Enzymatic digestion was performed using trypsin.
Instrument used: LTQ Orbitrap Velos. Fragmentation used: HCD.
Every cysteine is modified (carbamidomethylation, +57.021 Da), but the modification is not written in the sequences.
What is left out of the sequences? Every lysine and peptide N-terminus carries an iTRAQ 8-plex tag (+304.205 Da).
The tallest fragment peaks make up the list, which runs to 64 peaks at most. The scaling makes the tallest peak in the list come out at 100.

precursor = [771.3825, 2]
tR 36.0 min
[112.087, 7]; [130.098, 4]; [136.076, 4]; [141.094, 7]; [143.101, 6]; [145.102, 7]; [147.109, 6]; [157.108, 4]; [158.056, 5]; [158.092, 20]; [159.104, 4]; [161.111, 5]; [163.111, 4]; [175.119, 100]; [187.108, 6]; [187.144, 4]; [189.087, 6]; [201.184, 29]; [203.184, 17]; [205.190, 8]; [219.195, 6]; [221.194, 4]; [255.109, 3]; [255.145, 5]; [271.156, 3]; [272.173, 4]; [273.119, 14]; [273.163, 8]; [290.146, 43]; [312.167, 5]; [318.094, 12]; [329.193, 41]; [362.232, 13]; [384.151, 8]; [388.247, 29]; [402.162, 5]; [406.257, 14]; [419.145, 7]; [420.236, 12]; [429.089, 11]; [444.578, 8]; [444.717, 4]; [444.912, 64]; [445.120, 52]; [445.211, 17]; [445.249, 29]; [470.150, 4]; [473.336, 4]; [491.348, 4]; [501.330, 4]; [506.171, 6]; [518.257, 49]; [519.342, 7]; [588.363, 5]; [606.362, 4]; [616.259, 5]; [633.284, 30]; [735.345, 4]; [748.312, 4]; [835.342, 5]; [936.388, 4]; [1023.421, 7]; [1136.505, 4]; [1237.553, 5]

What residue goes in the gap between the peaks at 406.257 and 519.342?
The residue matching the gap of 113.085 is leucine or isoleucine (L/I), residue mass 113.084.

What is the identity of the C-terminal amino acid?
Arginine, i.e. R.

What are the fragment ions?
imm R-NH3	112.09
y1-H2O+	157.11
y1-NH3+	158.09
y1+	175.12
y2-NH3+	273.12
y2+	290.15
int. SDD	318.09
y3-NH3+	402.16
b1+	406.26
int. TSDD	419.15
a2+	491.35
b2-H2O+	501.33
y4+	518.26
b2+	519.34
b3-H2O+	588.36
y5-NH3+	616.26
y5+	633.28
y6+	748.31
y7+	835.34
y8+	936.39
y9+	1023.42
y10+	1136.51

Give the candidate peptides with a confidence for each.
1. TLSTSDDVEDR (confident, 99%)

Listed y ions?
y1, y2, y4, y5, y6, y7, y8, y9 and y10.

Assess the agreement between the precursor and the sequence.
Against the calculated m/z of 771.3835, the error is -1.2 ppm.

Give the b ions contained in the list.
b1 and b2.

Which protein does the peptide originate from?
Exocyst complex component 4 (Exoc4, Q62824, Rattus norvegicus), residues 30 to 40.